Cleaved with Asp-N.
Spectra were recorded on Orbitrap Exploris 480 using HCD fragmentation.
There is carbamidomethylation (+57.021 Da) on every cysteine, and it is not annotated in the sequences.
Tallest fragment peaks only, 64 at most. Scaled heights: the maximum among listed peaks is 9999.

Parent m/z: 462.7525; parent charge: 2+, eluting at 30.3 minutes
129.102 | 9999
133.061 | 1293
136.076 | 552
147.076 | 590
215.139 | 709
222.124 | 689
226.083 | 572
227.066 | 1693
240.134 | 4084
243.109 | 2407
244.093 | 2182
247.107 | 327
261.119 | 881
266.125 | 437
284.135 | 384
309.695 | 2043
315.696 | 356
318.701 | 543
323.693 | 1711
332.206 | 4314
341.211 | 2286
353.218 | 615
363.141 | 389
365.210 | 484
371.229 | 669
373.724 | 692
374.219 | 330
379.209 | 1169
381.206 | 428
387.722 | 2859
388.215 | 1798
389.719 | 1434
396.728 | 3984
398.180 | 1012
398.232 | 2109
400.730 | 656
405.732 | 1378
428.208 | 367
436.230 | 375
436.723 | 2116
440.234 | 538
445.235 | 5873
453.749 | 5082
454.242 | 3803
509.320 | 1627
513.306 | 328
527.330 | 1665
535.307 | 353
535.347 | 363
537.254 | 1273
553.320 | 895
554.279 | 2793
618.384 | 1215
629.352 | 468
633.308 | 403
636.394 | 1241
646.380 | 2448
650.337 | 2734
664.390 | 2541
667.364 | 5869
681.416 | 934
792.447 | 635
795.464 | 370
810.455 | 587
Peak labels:
y5 667.364
parent-H2O²⁺ 453.749
b2-H2O 240.134
b6²⁺ 396.728
parent-NH3²⁺ 454.242
b6-H2O²⁺ 387.722
y4 554.279
y5-NH3 650.337
b5 664.390
b5-H2O 646.380
y2-H2O 243.109
y2-NH3 244.093
y6²⁺ 398.232
b6-NH3²⁺ 388.215
b5-H2O²⁺ 323.693
b4 527.330
b4-H2O 509.320
y6-NH3²⁺ 389.719
y1 133.061
y4-NH3 537.254
a5 636.394
y3 398.180
y2 261.119
b3 371.229
b6 792.447
b3-H2O 353.218
HQ internal 266.125
y6 795.464
KIRH internal 535.347
IRHQ internal 535.307
First choice: EKIRHQN
Certainty: near certain
Close rivals: nothing close
Mass error: -3.5 ppm
Bonds covered: 6 of 6
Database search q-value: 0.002
Measured neutral mass: 923.490 Da
Order not fixed by the main ion series: none